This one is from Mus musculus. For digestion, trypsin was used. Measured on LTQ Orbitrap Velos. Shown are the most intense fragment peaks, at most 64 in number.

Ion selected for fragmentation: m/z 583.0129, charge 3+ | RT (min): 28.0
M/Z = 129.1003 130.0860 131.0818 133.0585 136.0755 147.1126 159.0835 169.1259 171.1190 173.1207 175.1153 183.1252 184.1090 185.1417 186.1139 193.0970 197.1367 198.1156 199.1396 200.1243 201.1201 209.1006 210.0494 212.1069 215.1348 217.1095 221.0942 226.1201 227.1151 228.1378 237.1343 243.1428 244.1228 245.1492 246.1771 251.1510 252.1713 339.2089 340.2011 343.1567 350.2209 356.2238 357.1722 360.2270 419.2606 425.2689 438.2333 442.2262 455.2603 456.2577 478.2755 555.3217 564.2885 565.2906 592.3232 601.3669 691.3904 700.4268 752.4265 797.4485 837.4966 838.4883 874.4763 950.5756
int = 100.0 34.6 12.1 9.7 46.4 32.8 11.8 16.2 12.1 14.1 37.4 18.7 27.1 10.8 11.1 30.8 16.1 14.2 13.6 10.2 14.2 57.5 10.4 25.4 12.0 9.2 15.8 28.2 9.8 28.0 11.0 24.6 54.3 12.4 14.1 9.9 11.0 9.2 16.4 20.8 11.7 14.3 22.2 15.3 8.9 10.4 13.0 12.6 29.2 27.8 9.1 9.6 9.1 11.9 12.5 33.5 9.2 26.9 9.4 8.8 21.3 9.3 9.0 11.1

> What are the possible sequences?
1. NKLDQVVIHVGALNVK: 99%

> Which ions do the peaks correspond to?
129.1003 is y1-18 | 130.0860 is y1-17 | 601.3669 is y6 | 147.1126 is y1 | 226.1201 is b2-17 | 700.4268 is y7 | 243.1428 is b2 | 837.4966 is y8 | 360.2270 is y3 | 356.2238 is b3 | 246.1771 is y2 | 442.2262 is int(DQVV) | 950.5756 is y9 | 339.2089 is b3-17 | 797.4485 is b7

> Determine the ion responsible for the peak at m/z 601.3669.
m/z 601.3669: y6, the last 6 residues (GALNVK), charge 1+.

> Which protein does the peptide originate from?
N-acetylneuraminate lyase (Npl, Q9DCJ9), residues 76 to 91.

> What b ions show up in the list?
b2, b3 and b7.

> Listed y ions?
y1, y2, y3, y6, y7, y8 and y9.